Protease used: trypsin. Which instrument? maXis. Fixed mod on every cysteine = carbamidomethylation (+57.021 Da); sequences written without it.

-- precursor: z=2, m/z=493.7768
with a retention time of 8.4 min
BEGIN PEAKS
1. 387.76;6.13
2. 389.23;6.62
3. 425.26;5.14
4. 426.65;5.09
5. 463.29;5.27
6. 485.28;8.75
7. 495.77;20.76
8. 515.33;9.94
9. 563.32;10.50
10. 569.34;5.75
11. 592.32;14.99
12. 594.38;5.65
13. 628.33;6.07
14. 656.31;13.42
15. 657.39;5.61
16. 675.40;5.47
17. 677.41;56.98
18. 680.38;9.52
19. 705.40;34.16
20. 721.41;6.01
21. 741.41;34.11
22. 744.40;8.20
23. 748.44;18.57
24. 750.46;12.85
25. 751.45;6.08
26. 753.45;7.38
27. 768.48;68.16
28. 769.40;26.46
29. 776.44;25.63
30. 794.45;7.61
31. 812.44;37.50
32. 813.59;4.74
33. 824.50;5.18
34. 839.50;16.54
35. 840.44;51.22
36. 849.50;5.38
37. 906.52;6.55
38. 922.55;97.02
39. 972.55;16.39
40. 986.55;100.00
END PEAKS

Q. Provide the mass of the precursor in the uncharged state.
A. Result 985.539 Da; calc: (m/z − 1.00728) × 2.

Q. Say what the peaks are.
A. 515.33 = y5, 768.48 = y7, 839.50 = y8, 656.31 = b6, 769.40 = b7, 840.44 = b8, 750.46 = y7-H2O, 751.45 = y7-NH3, 592.32 = b6-CH4SO, 705.40 = b7-CH4SO, 776.44 = b8-CH4SO, 741.41 = a7, 812.44 = a8

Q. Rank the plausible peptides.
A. M[Oxidation]APRPSLAK
Assignment confidence: confident

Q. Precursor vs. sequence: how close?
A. The deviation from the calculated m/z of 493.7762 is +1.2 ppm.

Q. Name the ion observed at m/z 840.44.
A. m/z 840.44 = b8; the first 8 residues (MAPRPSLA), charge 1+.